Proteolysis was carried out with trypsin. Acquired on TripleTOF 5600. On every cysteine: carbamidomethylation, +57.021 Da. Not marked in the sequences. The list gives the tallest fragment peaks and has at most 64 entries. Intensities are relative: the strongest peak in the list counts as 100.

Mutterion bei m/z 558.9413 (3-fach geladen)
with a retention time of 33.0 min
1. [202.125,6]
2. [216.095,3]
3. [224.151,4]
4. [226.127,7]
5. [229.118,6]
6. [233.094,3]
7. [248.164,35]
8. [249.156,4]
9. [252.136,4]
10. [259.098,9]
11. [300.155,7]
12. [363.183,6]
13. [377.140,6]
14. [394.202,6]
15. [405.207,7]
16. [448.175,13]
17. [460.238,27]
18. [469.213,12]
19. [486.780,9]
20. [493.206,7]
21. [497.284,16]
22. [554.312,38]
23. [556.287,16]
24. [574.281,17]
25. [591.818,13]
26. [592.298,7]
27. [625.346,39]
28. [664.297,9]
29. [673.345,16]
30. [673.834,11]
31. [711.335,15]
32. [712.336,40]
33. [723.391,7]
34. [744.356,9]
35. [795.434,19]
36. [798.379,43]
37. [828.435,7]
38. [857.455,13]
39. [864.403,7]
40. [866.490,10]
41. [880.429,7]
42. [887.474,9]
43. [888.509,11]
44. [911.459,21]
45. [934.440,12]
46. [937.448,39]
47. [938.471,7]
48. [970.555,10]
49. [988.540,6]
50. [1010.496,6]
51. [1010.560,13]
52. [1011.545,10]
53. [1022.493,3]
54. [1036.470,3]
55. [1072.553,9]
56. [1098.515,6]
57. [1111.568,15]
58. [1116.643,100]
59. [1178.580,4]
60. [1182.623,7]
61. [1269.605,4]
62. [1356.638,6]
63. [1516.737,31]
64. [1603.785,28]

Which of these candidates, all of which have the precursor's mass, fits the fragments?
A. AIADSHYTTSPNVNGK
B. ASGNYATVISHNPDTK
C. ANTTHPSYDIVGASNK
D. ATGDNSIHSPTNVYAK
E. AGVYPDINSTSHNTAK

Option B, ASGNYATVISHNPDTK.

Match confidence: high, 99%
Annotated peaks:
798.379,y7
248.164,y2
1516.737,y14
1603.785,y15
460.238,y4
911.459,y8
574.281,y5
556.287,y10++
673.345,y12++
1111.568,y10
711.335,y6
591.818,y11++
493.206,b5
1182.623,y11
363.183,y3
216.095,b3